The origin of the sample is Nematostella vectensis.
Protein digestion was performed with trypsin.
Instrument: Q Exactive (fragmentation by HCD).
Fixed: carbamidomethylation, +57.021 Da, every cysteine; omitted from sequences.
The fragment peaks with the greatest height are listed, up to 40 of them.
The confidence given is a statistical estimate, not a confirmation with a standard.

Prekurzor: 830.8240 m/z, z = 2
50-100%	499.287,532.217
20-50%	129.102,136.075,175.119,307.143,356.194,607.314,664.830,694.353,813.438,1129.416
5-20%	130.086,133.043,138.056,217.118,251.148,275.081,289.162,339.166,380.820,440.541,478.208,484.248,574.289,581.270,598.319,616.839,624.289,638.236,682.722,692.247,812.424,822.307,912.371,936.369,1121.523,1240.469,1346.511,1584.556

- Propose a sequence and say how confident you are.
  * RMEDCPFSCGNCK: very high, 99%

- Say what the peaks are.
  129.10 (y1-H2O) | 130.09 (y1-NH3) | 133.04 (C(cam) immonium) | 307.14 (y2) | 478.21 (y4) | 532.22 (b4) | 638.24 (y5) | 692.25 (b5) | 822.31 (prec-NH3^2) | 936.37 (b7) | 1129.42 (y9)

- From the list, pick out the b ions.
  b4, b5 and b7.